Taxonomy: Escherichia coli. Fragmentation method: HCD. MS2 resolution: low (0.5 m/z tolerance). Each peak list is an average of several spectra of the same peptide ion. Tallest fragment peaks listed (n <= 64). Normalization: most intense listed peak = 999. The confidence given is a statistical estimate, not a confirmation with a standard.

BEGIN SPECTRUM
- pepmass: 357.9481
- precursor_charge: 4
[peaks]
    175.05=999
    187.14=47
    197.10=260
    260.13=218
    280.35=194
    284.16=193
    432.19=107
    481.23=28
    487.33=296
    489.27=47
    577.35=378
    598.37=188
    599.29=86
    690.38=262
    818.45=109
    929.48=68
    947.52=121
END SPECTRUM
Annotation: y1 +R 175.05 | y4 +QHH 577.35 | y5 +L 690.38 | y6 +Q 818.45 | y7 +E 947.52 | b3 +IAV 284.16 | y3-NH3 432.19 | y7-H2O 929.48
Hits:
1. IAVTPEQLQHHR, probability 0.99
Elemental formula: C62H101N21O18
Monoisotopic mass: 1427.7633 Da
Matched intensity: 62%
Bond coverage: 6 of 11
Protein: Heat shock protein HslJ (hslJ, P52644)
Taxon: Escherichia coli
Order taken from the database: I1-V3, T4-P5, Q9-H11